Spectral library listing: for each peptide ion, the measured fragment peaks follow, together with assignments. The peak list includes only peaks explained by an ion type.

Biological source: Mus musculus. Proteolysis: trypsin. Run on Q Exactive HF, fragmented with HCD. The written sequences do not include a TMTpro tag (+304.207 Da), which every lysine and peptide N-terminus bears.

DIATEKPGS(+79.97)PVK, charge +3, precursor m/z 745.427
305.215[495] = tag ion
358.736[74] = y4-H3PO4++
420.242[910] = b1
451.321[999] = y1
505.332[72] = a2
530.364[66] = internal-KP
533.327[315] = b2
550.389[102] = y2
562.354[66] = internal-EK
604.364[346] = b3
633.883[356] = b6++
647.443[756] = y3
651.925[62] = y7-H3PO4++
663.401[60] = internal-TEK
687.401[103] = b4-H2O
705.412[163] = b4
710.920[55] = b8++
712.768[155] = precursor-H3PO4+++
716.464[477] = y4-H3PO4
734.438[68] = internal-ATEK
773.486[108] = y5-H3PO4
793.956[37] = b10-H3PO4++
806.460[72] = a5
816.445[77] = b5-H2O
834.454[302] = b5
851.481[160] = y10++
870.539[407] = y6-H3PO4
1266.759[92] = b6
1798.003[37] = y11-NH3
Estimated confidence: very strong

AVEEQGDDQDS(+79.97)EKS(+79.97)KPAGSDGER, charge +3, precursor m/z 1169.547
175.119[428] = y1
305.215[498] = tag ion
348.257[277] = a1
361.183[999] = y3
376.252[355] = b1
475.321[267] = b2
604.363[189] = b3
620.265[167] = y6
733.405[172] = b4
770.343[99] = y8-H2O
788.354[616] = y8
861.467[122] = b5
1033.512[228] = b7
1148.537[239] = b8
1391.621[106] = b10
Estimated confidence: very strong

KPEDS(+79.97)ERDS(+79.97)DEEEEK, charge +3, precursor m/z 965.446
305.215[597] = tag ion
369.262[118] = b1++
451.321[505] = y1
580.364[175] = y2
709.407[139] = y3
709.523[187] = a1
711.837[77] = y9-H3PO4++
737.518[999] = b1
774.421[157] = b8-H3PO4++
838.448[75] = y4
949.481[227] = y5-H2O
967.491[238] = y5
1078.640[232] = b4
1151.542[119] = y7-H3PO4
Estimated confidence: very strong

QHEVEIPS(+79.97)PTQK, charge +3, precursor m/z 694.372
265.059[116] = internal-PS(+79.97)
281.680[59] = y2-NH3++
285.670[351] = b2++
305.215[188] = tag ion
350.191[999] = b3++
389.244[89] = y4++
399.726[387] = b4++
405.279[69] = a1
433.274[534] = b1
451.321[861] = y1
464.247[389] = b5++
472.279[61] = y6-H3PO4++
542.338[83] = a2
561.370[58] = y2-H2O
562.353[256] = y2-NH3
570.333[275] = b2
579.380[314] = y2
671.380[60] = a3
680.427[319] = y3
699.376[335] = b3
770.450[57] = a4
777.481[175] = y4
798.445[192] = b4
899.494[88] = a5
927.487[559] = b5
943.556[78] = y6-H3PO4
1040.572[99] = b6
Estimated confidence: very strong